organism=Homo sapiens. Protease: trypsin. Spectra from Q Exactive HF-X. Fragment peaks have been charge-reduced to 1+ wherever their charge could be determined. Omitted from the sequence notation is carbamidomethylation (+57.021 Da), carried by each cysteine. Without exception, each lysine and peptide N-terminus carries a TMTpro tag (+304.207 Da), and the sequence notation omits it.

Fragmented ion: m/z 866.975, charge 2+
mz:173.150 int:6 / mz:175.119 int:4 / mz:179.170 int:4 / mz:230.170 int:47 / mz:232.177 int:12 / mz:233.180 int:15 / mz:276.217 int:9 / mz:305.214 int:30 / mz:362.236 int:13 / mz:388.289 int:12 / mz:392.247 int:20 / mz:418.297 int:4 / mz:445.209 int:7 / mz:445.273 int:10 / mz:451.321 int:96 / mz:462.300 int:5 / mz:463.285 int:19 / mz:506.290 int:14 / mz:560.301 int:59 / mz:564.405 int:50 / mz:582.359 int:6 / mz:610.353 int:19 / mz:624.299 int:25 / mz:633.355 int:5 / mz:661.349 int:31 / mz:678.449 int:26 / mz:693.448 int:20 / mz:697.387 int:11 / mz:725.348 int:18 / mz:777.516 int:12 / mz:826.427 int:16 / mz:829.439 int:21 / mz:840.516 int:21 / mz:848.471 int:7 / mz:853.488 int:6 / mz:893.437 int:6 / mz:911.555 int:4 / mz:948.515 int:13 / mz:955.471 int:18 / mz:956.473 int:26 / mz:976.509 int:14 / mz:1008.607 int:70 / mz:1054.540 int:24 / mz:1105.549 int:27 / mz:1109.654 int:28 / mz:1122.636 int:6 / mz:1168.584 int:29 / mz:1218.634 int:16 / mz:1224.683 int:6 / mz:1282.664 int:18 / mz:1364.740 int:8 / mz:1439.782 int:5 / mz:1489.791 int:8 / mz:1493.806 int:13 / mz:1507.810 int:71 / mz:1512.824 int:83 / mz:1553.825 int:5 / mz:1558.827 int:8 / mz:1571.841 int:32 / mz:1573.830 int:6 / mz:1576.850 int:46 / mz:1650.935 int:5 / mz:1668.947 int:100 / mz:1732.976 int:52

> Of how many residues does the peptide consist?
The peptide has 10 residues.

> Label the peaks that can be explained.
451.321 is y_1; 564.405 is y_2; 693.448 is y_3; 840.516 is y_4; 911.555 is y_5; 1008.607 is y_6; 1109.654 is y_7; 1224.683 is y_8; 362.236 is b_1; 624.299 is b_3; 725.348 is b_4; 893.437 is b_6; 445.273 is b_2-CH4SO; 560.301 is b_3-CH4SO; 661.349 is b_4-CH4SO; 829.439 is b_6-CH4SO; 976.509 is b_7-CH4SO; 1105.549 is b_8-CH4SO; 1218.634 is b_9-CH4SO; 445.209 is int PAFE; 305.214 is intact tag

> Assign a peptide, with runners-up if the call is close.
GM[Oxidation]DTPAFELK 99%

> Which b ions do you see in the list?
b1, b3, b4 and b6.

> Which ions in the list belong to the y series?
y1, y2, y3, y4, y5, y6, y7 and y8.